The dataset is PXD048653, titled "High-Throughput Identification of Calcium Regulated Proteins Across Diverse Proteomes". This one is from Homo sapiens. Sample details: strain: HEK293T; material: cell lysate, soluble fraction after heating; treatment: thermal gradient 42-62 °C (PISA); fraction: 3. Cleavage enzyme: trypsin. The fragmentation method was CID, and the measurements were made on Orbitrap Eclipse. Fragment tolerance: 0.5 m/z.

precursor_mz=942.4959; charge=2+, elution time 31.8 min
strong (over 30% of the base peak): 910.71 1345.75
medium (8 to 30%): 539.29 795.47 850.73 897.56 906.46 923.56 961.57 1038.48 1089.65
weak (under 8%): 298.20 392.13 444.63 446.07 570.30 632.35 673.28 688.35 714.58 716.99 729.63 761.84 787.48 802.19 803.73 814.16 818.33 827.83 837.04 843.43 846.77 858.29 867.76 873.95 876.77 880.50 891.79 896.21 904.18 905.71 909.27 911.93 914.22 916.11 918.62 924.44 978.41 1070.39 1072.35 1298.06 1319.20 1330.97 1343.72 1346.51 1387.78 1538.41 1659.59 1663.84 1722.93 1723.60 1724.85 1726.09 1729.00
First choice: (tmtpro)-SM(ox)PPLDQPSC(cam)K(tmtpro) (99%)
Modified residues: a TMTpro tag on the N-terminus, oxidation on M2, carbamidomethylation on C10 and a TMTpro tag on K11; Calculated mass: 1882.9778 Da; Bonds covered: 4 of 10; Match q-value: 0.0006; From protein: Endophilin-A2 (SH3GL1, Q99961); Residues: 302-312; Observed mass: 1882.977 Da
What each peak is: 539.29 (b2); 795.47 (y4); 906.46 (y5-NH3); 923.56 (y5); 924.44 (y5 isotope); 961.57 (b6); 1038.48 (y6); 1089.65 (b7); 1345.75 (y9)